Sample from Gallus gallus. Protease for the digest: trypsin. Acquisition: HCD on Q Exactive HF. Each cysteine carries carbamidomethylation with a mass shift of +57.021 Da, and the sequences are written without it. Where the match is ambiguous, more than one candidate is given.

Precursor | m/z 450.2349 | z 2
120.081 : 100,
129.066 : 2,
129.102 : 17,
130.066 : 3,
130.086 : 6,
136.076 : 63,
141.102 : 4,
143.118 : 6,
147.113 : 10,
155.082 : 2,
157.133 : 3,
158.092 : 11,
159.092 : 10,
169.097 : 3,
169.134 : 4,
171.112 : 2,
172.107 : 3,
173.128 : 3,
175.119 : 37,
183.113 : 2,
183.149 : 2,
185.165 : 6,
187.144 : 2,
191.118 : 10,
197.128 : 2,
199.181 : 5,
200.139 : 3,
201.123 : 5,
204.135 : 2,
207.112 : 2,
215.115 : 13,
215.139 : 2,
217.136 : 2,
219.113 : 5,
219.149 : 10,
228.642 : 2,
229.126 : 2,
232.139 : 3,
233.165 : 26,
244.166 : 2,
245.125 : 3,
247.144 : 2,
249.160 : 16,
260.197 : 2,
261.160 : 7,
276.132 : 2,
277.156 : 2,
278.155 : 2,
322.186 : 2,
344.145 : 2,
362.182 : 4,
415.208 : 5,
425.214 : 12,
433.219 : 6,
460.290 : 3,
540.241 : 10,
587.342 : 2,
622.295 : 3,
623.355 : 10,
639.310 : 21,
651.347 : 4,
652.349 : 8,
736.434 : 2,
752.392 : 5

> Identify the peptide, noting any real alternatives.
FLVDYSR - very high, 98%

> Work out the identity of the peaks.
175.119 y1 +R, 425.214 y3 +YS, 540.241 y4 +D, 639.310 y5 +V, 752.392 y6 +L, 261.160 b2 +FL, 158.092 y1-NH3, 245.125 y2-NH3, 233.165 a2, 120.081 immonium F, 136.076 immonium Y

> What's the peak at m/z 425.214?
You are looking at y3 at m/z 425.214, which corresponds to the last 3 residues (YSR), charge 1+.

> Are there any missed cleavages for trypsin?
No missed sites.